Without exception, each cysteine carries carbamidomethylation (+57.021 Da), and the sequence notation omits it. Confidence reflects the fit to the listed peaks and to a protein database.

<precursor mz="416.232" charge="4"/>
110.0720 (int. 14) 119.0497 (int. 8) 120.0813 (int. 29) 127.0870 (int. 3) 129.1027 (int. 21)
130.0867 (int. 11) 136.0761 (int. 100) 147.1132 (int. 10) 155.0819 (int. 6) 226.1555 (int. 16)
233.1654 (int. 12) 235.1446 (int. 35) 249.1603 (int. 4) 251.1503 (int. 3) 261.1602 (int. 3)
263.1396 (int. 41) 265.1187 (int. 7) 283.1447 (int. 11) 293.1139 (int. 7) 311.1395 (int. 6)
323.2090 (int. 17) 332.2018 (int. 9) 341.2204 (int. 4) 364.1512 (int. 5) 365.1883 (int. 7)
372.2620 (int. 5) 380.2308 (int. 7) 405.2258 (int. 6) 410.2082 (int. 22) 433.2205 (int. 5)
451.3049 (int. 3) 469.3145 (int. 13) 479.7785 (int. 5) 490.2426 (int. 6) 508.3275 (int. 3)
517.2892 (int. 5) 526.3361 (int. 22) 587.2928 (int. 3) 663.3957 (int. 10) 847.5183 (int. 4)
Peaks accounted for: 110.07 H immonium; 120.08 F immonium; 127.09 internal-GP-CO; 129.10 y(1)-H2O; 130.09 y(1)-NH3; 136.08 Y immonium; 147.11 y(1); 155.08 internal-GP; 226.16 internal-PK; 233.17 internal-FL-CO; 235.14 a(2); 251.15 internal-LH; 261.16 internal-FL; 263.14 b(2); 265.12 internal-YE-CO; 283.14 internal-YF-CO; 293.11 internal-YE; 311.14 internal-YF; 323.21 internal-PPK; 332.20 y(6)++; 364.15 internal-YEA; 372.26 y(3); 380.23 y(7)-NH3++; 405.23 internal-LHGP; 410.21 b(3); 451.30 y(4)-H2O; 469.31 y(4); 479.78 y(9)-H2O++; 526.34 y(5); 663.40 y(6); 847.52 y(8)
Peptide call: VYFLYEALHGPPKK
Probability: 99%
Modified residues: none
From protein: Adenylosuccinate synthetase isozyme 2 (ADSS2, P30520)
Residues: 235-248
Taxon: Homo sapiens
Observed mass: 1660.899 Da

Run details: Taxonomy: Homo sapiens. For these spectra the fragmentation method was HCD.